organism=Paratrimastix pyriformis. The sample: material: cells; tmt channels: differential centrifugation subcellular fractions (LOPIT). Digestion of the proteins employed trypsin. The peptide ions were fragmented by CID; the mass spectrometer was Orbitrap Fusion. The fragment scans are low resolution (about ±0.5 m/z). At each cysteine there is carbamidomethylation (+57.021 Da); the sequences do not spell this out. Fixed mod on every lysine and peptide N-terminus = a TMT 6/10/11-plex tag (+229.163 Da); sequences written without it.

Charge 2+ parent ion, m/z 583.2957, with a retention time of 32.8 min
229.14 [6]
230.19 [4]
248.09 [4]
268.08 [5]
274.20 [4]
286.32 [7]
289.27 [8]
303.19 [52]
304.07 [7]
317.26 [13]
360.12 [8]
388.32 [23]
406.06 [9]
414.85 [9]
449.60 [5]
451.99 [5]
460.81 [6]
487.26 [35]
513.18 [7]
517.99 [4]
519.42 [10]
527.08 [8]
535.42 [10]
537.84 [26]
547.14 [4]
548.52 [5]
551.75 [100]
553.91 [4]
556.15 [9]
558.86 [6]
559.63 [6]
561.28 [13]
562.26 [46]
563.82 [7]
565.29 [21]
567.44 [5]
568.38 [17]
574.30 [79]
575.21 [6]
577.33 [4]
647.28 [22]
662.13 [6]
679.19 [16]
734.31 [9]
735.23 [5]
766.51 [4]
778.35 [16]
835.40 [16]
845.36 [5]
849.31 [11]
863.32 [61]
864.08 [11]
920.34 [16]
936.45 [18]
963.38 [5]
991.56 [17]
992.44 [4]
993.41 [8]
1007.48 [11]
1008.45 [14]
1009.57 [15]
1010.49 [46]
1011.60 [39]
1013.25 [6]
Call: SAVCSEGAR
Certainty: high
Other contenders: none
Chemical formula: C43[13C]4H81N14[15N]O17S
Monoisotopic mass: 1164.5760 Da
Error: +0.7 ppm
Share of listed intensity explained: 44%
Cleavages seen: 8 of 8
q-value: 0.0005
Protein: Transcription elongation factor SPT5 (PAPYR_9632, A0ABQ8U7U9)
Stretches of unproven order: none
Fragment annotation:
229.14 → y2-NH3
289.27 → a1
303.19 → y3
317.26 → b1
360.12 → a2
388.32 → b2
487.26 → b3
519.42 → y5
574.30 → p-H2O++
647.28 → b4
662.13 → y6-NH3
679.19 → y6
734.31 → b5
735.23 → b5 isotope
778.35 → y7
835.40 → a6
845.36 → b6-H2O
849.31 → y8
863.32 → b6
920.34 → b7
991.56 → b8
992.44 → b8 isotope